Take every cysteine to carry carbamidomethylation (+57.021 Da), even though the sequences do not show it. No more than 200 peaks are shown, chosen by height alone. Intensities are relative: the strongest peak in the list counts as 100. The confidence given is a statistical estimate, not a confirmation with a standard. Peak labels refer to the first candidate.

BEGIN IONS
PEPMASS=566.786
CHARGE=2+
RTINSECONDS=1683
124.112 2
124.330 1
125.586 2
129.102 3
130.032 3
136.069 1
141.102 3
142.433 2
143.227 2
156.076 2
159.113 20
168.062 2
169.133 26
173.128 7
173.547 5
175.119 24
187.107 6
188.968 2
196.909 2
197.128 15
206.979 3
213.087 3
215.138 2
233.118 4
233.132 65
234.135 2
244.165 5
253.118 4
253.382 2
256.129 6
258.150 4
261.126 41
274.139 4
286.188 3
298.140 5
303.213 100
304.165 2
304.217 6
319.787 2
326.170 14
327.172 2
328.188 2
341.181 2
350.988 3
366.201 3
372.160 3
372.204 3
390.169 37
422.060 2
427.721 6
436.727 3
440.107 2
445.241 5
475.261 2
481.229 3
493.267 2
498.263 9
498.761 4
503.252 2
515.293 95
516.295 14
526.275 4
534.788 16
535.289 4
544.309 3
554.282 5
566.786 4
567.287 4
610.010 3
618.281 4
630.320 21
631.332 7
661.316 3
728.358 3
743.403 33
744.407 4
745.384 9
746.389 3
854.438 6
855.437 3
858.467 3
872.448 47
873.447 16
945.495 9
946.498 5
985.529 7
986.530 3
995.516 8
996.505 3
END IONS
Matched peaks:
- 175.119: y1
- 303.213: y2
- 515.293: y4
- 258.150: y4^2
- 630.320: y5
- 743.403: y6
- 372.204: y6^2
- 872.448: y7
- 436.727: y7^2
- 985.529: y8
- 493.267: y8^2
- 261.126: b2
- 390.169: b3
- 503.252: b4
- 618.281: b5
- 286.188: y2-NH3
- 498.263: y4-NH3
- 854.438: y7-H2O
- 427.721: y7-H2O^2
- 197.128: b2-CH4SO
- 326.170: b3-CH4SO
- 372.160: b3-H2O
- 554.282: b5-CH4SO
- 233.132: a2
- 475.261: a4
- 534.788: prec-CH4SO^2
- 566.786: prec^2
- 213.087: int DP
- 341.181: int PDK
- 234.135: a2 isotope
- 304.217: y2 isotope
- 327.172: b3-CH4SO isotope
- 516.295: y4 isotope
- 535.289: prec-CH4SO^2 isotope
- 567.287: prec^2 isotope
- 744.407: y6 isotope
- 855.437: y7-H2O isotope
- 873.447: y7 isotope
- 986.530: y8 isotope
Possible sequences: {"M(ox)LELDPDKR": "99%"}
Modifications: oxidation on M1
Elemental formula: C47H81N13O17S
Share of listed intensity explained: 75%
Backbone bonds with an ion: 7 of 8
Observed mass: 1131.557 Da
Order not fixed by the main ion series: P6-D7

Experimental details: Cleavage enzyme: trypsin. Data acquired on Orbitrap Fusion.